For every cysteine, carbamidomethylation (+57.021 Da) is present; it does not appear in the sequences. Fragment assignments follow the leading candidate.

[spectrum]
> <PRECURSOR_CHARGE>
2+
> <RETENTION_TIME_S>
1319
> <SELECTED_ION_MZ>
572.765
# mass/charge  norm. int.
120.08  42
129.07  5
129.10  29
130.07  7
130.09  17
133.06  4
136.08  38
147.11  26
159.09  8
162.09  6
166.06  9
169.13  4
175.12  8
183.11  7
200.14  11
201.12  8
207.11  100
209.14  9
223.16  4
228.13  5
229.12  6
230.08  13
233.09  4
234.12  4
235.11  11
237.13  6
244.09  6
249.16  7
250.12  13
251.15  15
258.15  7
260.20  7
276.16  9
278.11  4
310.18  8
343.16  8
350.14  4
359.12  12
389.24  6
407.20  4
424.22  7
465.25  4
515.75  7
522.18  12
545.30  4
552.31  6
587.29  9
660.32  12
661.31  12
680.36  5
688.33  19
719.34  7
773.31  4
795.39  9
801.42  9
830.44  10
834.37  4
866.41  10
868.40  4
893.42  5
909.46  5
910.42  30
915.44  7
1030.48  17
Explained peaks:
ion	m/z
imm(F)	120.08
y1-H2O	129.10
y1-NH3	130.09
imm(Y)	136.08
y1	147.11
a2	207.11
b2	235.11
internal DQ	244.09
y2-H2O	258.15
y2	276.16
b3	350.14
internal DDQ	359.12
y3	389.24
internal DDQY	522.18
y4	552.31
y5	680.36
y6	795.39
y7	910.42
Assignment: SFDDQYIEK 99%
Calculated mass: 1143.5084 Da
Backbone bonds with an ion: 7 of 8
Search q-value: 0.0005
Residues the ladder does not order: S1-F2

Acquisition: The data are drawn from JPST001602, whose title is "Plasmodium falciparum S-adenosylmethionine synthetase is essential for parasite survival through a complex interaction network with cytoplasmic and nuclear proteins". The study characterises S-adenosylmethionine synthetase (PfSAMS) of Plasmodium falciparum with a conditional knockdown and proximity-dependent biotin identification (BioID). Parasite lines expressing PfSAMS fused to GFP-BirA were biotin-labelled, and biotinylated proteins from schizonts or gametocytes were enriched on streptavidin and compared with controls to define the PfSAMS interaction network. Recorded for this sample: organism: Plasmodium falciparum; strain: NF54; extract: streptavidin pull-down of biotinylated proteins; method: nanoLC-MS/MS Orbitrap Exploris 480 DDA positive mode. Proteins were cut into peptides with trypsin. Fragmentation: HCD.